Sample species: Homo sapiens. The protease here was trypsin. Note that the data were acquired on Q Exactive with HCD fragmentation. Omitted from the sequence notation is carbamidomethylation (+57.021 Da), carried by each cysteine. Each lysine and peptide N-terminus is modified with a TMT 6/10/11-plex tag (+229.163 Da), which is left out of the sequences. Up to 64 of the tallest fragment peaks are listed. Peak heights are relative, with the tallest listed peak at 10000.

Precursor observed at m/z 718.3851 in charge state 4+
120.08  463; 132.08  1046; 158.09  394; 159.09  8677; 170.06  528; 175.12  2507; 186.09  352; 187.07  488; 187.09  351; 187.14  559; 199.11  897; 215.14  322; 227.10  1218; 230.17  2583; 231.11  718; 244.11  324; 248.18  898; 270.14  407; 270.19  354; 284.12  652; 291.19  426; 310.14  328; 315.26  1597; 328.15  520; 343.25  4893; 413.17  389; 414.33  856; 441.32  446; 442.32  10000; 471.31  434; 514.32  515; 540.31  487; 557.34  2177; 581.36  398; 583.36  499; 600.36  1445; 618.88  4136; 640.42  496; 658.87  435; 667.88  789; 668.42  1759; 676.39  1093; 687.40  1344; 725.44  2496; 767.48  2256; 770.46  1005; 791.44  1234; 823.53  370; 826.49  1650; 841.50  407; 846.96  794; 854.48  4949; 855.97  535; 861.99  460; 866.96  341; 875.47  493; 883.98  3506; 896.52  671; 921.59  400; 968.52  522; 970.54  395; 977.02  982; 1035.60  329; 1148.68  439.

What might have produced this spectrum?
1. IVPEGEWGQFM[Oxidation]DALREPLPATLR: 0.99

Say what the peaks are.
120.08  F immonium
158.09  y(1)-NH3
159.09  W immonium
175.12  y(1)
186.09  internal-GQ
187.07  internal-EG
187.14  internal-TL-CO
199.11  internal-PE-CO
215.14  internal-TL
227.10  internal-PE
230.17  whole tag
244.11  internal-WG
270.14  internal-PAT
270.19  y(2)-H2O
284.12  internal-PEG
315.26  a(1)
343.25  b(1)
413.17  internal-PEGE
414.33  a(2)
442.32  b(2)
540.31  y(5)-NH3
557.34  y(5)
583.36  y(10) 2+
618.88  y(11) 2+
640.42  a(4)
667.88  y(12)-NH3 2+
668.42  b(4)
676.39  y(12) 2+
725.44  b(5)
767.48  y(7)
826.49  a(6)
854.48  b(6)
896.52  y(8)
1035.60  y(9)-NH3
1148.68  y(10)-NH3

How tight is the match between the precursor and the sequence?
m/z calculated: 718.3823. Resulting error: +4.0 ppm.

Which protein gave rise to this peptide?
RNA cytosine C(5)-methyltransferase NSUN2 (NSUN2, Q08J23), residues 57 to 79.

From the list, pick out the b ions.
b1, b2, b4, b5 and b6.

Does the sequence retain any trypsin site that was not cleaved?
No cut occurred after R15, so the count is 1.